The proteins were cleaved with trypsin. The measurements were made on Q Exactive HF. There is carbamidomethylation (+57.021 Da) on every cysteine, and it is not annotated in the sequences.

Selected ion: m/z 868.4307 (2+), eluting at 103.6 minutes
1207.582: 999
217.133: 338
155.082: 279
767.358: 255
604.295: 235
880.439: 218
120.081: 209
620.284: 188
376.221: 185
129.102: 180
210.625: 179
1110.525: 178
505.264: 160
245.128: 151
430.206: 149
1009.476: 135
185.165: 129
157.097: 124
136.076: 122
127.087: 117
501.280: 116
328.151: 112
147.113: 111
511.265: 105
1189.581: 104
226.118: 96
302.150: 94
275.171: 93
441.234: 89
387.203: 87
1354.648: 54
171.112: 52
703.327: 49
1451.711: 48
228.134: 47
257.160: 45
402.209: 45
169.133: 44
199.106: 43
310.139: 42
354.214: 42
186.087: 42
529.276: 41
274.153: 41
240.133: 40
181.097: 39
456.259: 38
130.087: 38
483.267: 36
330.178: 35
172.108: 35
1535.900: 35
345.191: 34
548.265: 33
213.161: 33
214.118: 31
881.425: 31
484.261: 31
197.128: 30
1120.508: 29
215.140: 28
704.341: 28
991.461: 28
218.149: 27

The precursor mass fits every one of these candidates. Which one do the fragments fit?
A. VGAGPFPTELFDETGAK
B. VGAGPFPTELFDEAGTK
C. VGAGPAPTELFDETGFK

Candidate A: VGAGPFPTELFDETGAK. Count the b and y ions that match: 17 for A, 15 for B and 5 for C.

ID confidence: 99%
Explained peaks:
ion	m/z
imm F	120.08
int GP-CO	127.09
a2	129.10
y1-NH3	130.09
y1	147.11
int GP	155.08
b2	157.10
int PT-CO	171.11
int PT-H2O	181.10
int GAG	186.09
int PT	199.11
int PF-CO	217.13
y2	218.15
int AGP	226.12
b3	228.13
int PF	245.13
y3-H2O	257.16
y3	275.17
int GPF	302.15
int PTE-H2O	310.14
int PTE	328.15
y4	376.22
int PTEL	441.23
a6	501.28
y5	505.26
b6-H2O	511.27
b6	529.28
y11++	604.30
y6	620.28
int PTELFD	703.33
int PTELFD isotope	704.34
y7	767.36
y8	880.44
y9-H2O	991.46
y9	1009.48
y10	1110.53
y11-H2O	1189.58
y11	1207.58
y12	1354.65
y13	1451.71